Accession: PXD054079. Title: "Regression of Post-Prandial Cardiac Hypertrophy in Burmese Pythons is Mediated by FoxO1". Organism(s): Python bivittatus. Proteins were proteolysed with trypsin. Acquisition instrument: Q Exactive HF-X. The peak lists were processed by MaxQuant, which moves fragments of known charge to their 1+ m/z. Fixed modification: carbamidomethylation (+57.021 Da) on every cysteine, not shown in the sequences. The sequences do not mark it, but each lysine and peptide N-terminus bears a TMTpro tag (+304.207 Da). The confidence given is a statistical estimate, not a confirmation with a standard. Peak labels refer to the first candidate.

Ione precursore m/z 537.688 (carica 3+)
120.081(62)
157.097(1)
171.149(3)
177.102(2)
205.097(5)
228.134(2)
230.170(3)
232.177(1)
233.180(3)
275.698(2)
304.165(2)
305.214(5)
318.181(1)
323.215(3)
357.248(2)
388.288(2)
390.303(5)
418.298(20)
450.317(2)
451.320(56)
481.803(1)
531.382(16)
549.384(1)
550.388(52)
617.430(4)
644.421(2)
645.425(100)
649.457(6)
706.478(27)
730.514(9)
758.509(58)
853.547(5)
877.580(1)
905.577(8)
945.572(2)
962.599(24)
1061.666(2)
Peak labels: Imm-F 120.081; internal-GV 157.097; internal-FG-CO 177.102; internal-FG 205.097; internal-LN 228.134; y2++ 275.698; internal-FGV 304.165; whole tag 305.214; internal-IFG 318.181; a1+ 390.303; b1+ 418.298; y1+ 451.320; b2+ 531.382; y2+ 550.388; a3+ 617.430; b3+ 645.425; y3+ 649.457; y4+ 706.478; a4+ 730.514; b4+ 758.509; y5+ 853.547; a5+ 877.580; b5+ 905.577; b6-NH3+ 945.572; b6+ 962.599; b7+ 1061.666
Sequence: ILNIFGVVK (high)
Modifications: only the fixed ones
Formula: C65[13C]14H133N13[15N]4O17
Calculated monoisotopic mass: 1610.0416 Da
Taxon: Python bivittatus
Order not fixed by the main ion series: none